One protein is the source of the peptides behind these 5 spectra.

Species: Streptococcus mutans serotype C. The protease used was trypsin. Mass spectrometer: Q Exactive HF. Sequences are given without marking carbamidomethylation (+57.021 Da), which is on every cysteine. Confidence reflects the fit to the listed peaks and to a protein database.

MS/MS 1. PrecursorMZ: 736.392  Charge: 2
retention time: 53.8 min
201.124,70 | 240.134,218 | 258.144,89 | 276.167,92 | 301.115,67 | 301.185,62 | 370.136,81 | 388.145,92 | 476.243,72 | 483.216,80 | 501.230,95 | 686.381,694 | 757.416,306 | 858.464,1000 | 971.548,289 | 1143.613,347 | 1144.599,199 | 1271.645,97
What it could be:
#1 ISGAGDITAPIAETR (99%)
Labelled peaks: 201.124 = b2, 240.134 = b3-H2O, 258.144 = b3, 276.167 = y2, 301.115 = internal GAGD, 476.243 = y4, 483.216 = b6-H2O, 501.230 = b6, 686.381 = y6, 757.416 = y7, 858.464 = y8, 971.548 = y9, 1143.613 = y11, 1271.645 = y13

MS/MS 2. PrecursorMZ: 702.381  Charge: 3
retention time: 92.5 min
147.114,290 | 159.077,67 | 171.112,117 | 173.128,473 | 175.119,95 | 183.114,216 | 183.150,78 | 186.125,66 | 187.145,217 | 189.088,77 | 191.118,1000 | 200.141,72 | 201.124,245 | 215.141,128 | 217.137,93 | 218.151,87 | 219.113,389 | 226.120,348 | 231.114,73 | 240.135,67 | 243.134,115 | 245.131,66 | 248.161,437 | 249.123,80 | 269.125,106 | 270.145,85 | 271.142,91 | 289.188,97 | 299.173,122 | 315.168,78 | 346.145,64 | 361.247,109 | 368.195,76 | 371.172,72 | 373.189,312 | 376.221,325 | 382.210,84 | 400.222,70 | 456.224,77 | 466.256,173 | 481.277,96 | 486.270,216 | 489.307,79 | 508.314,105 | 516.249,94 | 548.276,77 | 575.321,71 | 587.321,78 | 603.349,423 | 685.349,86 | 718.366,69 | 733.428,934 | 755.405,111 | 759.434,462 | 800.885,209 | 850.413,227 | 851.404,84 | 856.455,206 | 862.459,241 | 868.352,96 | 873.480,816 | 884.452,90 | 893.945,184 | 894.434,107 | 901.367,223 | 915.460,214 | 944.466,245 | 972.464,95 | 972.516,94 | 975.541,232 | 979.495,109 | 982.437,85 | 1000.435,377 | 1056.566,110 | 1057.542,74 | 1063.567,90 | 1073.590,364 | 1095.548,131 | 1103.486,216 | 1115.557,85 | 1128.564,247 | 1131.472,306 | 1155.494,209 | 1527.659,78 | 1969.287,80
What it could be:
#1 IGQTVADFTVTVNGVNLSAAK (99%)
Labelled peaks: 147.114 = y1, 171.112 = b2, 200.141 = y2-H2O, 201.124 = y2-NH3, 218.151 = y2, 271.142 = internal VNG, 289.188 = y3, 299.173 = b3, 315.168 = internal TVN, 376.221 = y4, 382.210 = b4-H2O, 400.222 = b4, 481.277 = b5-H2O, 489.307 = y5, 603.349 = y6, 685.349 = b7, 759.434 = y8, 856.455 = y9-NH3, 873.480 = y9, 915.460 = b9-H2O, 1056.566 = y11-NH3, 1073.590 = y11

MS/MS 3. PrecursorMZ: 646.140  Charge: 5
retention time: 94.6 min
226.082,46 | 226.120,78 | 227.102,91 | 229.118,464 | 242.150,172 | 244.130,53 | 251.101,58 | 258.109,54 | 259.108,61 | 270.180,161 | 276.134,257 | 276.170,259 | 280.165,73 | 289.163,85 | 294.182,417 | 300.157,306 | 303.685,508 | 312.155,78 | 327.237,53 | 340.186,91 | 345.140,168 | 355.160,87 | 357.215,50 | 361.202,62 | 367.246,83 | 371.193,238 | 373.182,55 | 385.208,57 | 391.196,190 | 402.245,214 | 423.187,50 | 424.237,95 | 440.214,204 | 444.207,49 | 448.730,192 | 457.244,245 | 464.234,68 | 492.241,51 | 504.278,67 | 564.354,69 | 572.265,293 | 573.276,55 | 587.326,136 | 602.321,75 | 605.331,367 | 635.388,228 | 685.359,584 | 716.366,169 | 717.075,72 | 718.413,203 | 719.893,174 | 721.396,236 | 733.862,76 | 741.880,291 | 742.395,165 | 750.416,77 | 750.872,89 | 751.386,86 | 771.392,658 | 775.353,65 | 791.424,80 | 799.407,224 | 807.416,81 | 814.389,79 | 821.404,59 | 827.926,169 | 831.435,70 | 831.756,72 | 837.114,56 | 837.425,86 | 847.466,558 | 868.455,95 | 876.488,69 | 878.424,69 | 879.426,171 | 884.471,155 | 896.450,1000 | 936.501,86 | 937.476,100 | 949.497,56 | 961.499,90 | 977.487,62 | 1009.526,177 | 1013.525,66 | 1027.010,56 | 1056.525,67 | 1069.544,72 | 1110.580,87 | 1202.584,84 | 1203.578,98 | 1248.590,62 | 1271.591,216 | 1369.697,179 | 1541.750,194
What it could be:
#1 FKDITLPIRPQEFSNSDKTIPNLDYFK (99%)
Labelled peaks: 244.130 = b4-NH3++, 276.170 = b2, 294.182 = y2, 355.160 = internal PQE, 357.215 = internal KDI, 367.246 = internal PIR, 373.182 = b3-H2O, 391.196 = b3, 440.214 = y3-NH3, 448.730 = y7++, 457.244 = y3, 504.278 = b4, 572.265 = y4, 587.326 = b5-H2O, 605.331 = b5, 685.359 = y5, 718.413 = b6, 719.893 = b12++, 721.396 = internal PIRPQE, 799.407 = y6, 821.404 = y14++, 878.424 = y7-H2O, 879.426 = y7-NH3, 896.450 = y7, 937.476 = b16++, 1009.526 = y8, 1110.580 = y9

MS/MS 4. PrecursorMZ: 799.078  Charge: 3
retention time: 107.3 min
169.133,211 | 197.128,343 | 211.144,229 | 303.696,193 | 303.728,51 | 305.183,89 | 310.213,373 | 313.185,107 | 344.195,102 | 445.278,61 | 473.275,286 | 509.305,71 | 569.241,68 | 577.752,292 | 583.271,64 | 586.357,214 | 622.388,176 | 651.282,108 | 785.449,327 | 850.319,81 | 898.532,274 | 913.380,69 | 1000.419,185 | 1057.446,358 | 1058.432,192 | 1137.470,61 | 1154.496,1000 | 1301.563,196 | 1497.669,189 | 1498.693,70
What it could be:
#1 IAQPLVYIPVFPGSNSEYDSAK (99%)
Labelled peaks: 169.133 = internal PV-CO, 197.128 = internal PV, 211.144 = internal PL, 305.183 = y3, 310.213 = internal PLV, 313.185 = b3, 344.195 = internal PVF, 473.275 = internal PLVY, 569.241 = y11-NH3++, 577.752 = y11++, 583.271 = y5, 586.357 = internal PLVYI, 622.388 = b6, 651.282 = y12++, 785.449 = b7, 898.532 = b8, 913.380 = y8, 1000.419 = y9, 1057.446 = y10, 1137.470 = y11-NH3, 1154.496 = y11, 1301.563 = y12, 1497.669 = y14

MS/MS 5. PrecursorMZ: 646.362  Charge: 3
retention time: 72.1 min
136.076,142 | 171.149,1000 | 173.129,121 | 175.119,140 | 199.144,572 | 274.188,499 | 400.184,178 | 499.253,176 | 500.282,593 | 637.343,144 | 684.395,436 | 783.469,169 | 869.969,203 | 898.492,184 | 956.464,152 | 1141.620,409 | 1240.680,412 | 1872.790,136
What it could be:
#1 VVVDANVVDKDVALPEVR (99%)
Labelled peaks: 171.149 = a2, 175.119 = y1, 199.144 = b2, 274.188 = y2, 400.184 = internal VDAN, 500.282 = y4, 684.395 = y6, 783.469 = y7, 869.969 = y16++, 898.492 = y8, 1141.620 = y10, 1240.680 = y11

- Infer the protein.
  Phosphoribosylformylglycinamidine synthase (IGS65_007835, A0AAX1K1G7).

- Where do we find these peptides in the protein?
  FKDITLPIRPQEFSNSDKTIPNLDYFK (147-173), ISGAGDITAPIAETR (361-375), VVVDANVVDKDVALPEVR (611-628), IGQTVADFTVTVNGVNLSAAK (913-933), IAQPLVYIPVFPGSNSEYDSAK (974-995).

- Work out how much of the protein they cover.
  8% coverage, from 103 of 1241 residues.